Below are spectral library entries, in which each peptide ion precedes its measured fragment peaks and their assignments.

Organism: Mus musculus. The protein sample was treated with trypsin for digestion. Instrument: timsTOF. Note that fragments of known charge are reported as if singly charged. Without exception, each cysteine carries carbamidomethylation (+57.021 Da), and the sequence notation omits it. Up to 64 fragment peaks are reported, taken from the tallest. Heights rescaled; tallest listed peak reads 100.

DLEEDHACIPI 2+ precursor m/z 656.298
229.155	100.0 y2
970.359	28.8 b8
129.103	22.7
136.076	19.0
120.081	18.8
228.135	17.4
201.124	17.3 a2
801.436	15.8
110.072	15.4 H immonium
250.119	11.6
183.149	11.0
242.150	10.9
879.346	10.9
810.329	10.2 b7
1083.441	9.9 b9
173.129	9.5
313.187	8.7
200.140	8.0
992.431	7.2
392.202	6.8
900.505	6.5
101.071	6.5
1055.447	6.3 a9
211.145	5.7 y2-H2O
147.113	5.7
187.144	5.6
143.118	5.6
391.197	5.4
102.055	5.3 E immonium
942.364	5.0 a8
143.082	5.0
215.139	4.8
159.092	4.8
739.295	4.7 b6
132.102	4.7 y1
412.261	4.6
229.118	4.3 b2
197.129	4.2
133.043	3.9 C(cam) immonium
112.051	3.8
278.115	3.6
171.114	3.5
1033.448	3.4
175.119	3.4
920.372	3.3
199.181	3.2
263.139	3.2
324.228	3.1 y3-H2O
169.098	3.0
341.218	2.9
261.157	2.9
152.057	2.9
147.077	2.9
120.066	2.8
185.092	2.7
288.203	2.7
999.565	2.6
185.165	2.6
270.181	2.6
130.050	2.6
130.087	2.5
711.294	2.5 a6
226.120	2.5
244.166	2.5
Confidence: almost certain, 99%